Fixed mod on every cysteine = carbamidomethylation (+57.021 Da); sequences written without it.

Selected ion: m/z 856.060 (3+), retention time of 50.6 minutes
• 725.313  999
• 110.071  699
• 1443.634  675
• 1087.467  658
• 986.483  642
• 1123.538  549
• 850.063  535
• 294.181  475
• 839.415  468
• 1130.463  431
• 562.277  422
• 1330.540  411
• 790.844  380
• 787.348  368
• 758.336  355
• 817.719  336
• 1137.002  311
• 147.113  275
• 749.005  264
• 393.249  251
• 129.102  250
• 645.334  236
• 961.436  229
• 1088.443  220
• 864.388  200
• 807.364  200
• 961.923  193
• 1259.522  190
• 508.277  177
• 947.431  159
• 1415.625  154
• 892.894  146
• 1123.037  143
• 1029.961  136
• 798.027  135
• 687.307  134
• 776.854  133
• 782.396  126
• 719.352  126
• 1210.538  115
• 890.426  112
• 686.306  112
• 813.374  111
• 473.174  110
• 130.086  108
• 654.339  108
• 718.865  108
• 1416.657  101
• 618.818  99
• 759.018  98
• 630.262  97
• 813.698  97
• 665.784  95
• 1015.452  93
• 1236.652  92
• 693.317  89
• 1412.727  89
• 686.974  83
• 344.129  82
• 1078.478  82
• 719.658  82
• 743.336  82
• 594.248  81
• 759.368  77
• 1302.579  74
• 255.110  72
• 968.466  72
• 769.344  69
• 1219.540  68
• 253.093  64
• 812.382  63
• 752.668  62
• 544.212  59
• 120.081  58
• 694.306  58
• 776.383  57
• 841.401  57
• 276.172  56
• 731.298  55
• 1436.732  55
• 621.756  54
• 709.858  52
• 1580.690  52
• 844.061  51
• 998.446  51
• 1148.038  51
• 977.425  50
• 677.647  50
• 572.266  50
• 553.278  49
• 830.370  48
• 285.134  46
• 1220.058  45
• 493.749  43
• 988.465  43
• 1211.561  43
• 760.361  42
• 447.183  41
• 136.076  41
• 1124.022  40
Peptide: DRWNNTPMDEALHFGHHDVFK, high
Mods: none
Chemical formula: C114H160N34O33S
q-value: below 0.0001
Assigned peaks: {"Imm-H": 110.07, "Imm-F": 120.08, "y1-H2O+": 129.10, "y1-NH3+": 130.09, "y1+": 147.11, "int HD": 253.09, "b2-NH3+": 255.11, "y2-H2O+": 276.17, "int HF": 285.13, "y2+": 294.18, "int PMD": 344.13, "y3+": 393.25, "int PMDE": 473.17, "y8++": 493.75, "y4+": 508.28, "int PMDEA": 544.21, "y9-H2O++": 553.28, "y9++": 562.28, "b4+": 572.27, "y10++": 618.82, "b10-NH3++": 621.76, "b10++": 630.26, "y5+": 645.33, "y11++": 654.34, "b11++": 665.78, "b5+": 686.31, "y12-H2O++": 709.86, "y12++": 718.87, "b6-H2O+": 769.34, "y13++": 776.38, "y6+": 782.40, "b6+": 787.35, "b13++": 790.84, "y20+++": 817.72, "y7+": 839.42, "precursor-H2O+++": 850.06, "b14++": 864.39, "y15++": 890.43, "b15++": 892.89, "b16++": 961.44, "y8-H2O+": 968.47, "y8+": 986.48, "b8+": 1015.45, "b17++": 1029.96, "b18-H2O++": 1078.48, "b18++": 1087.47, "y9+": 1123.54, "b9+": 1130.46, "b19++": 1137.00, "y19++": 1148.04, "b20++": 1210.54, "b10+": 1259.52, "b11+": 1330.54, "y12+": 1436.73, "b12+": 1443.63, "b13+": 1580.69}

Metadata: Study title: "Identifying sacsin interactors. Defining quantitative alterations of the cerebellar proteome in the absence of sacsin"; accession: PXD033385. Species in the dataset: Homo sapiens and Mus musculus. Sample conditions: strain: C57BL/6; material: cerebellum; genotype: Sacs knockout; extract: whole tissue lysate (8 M urea); method: Orbitrap Exploris 480. Cleaved with trypsin. Fragmentation was done with HCD.